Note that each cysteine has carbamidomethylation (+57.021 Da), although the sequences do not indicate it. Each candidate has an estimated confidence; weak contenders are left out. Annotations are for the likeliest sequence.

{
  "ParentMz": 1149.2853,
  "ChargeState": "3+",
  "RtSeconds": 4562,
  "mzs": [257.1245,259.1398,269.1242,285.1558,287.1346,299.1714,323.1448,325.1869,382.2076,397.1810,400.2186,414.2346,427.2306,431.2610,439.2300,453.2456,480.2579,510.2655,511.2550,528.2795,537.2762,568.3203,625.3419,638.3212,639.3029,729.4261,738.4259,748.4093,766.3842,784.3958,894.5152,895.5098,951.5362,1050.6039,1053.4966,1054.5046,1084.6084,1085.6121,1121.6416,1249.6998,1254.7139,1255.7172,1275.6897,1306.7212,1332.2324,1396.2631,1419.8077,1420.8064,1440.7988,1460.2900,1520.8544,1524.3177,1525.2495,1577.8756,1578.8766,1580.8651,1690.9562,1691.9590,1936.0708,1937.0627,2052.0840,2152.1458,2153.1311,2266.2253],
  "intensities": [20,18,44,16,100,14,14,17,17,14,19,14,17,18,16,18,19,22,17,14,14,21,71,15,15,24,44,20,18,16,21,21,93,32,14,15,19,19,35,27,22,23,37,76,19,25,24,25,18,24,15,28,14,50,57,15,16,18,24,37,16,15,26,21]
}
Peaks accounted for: 431.2610 -> y4, 568.3203 -> y5, 625.3419 -> y6, 738.4259 -> y7, 894.5152 -> y9, 951.5362 -> y10, 1050.6039 -> y11, 1121.6416 -> y12, 1249.6998 -> y14, 1306.7212 -> y15, 1419.8077 -> y16, 1520.8544 -> y17, 1577.8756 -> y18, 1690.9562 -> y19, 1936.0708 -> y22, 2152.1458 -> y24, 287.1346 -> b3, 400.2186 -> b4, 528.2795 -> b6, 784.3958 -> b10, 414.2346 -> y4-NH3, 269.1242 -> b3-H2O, 382.2076 -> b4-H2O, 439.2300 -> b5-H2O, 510.2655 -> b6-H2O, 511.2550 -> b6-NH3, 638.3212 -> b8-H2O, 766.3842 -> b10-H2O, 259.1398 -> a3, 257.1245 -> int(GAGA), 285.1558 -> int(QVG), 299.1714 -> int(IGAG), 323.1448 -> int(GHQ), 1420.8064 -> y16+i, 1578.8766 -> y18+i, 1691.9590 -> y19+i, 1937.0627 -> y22+i, 2153.1311 -> y24+i
Possible identities:
#1 NTAIGAGAGALGGAVLTDGSTLGTLGGAAVGGVIGHQVGK | very strong
Chemical formula: C147H249N45O50; Calculated mass: 3444.8325 Da; Share of listed intensity explained: 69%; Cleavages seen: 20 of 39; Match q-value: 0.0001; Species: Escherichia coli; Measured neutral mass: 3444.834 Da

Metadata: Species of origin: Escherichia coli. Digestion protease: trypsin. Which instrument and fragmentation? Q Exactive and HCD.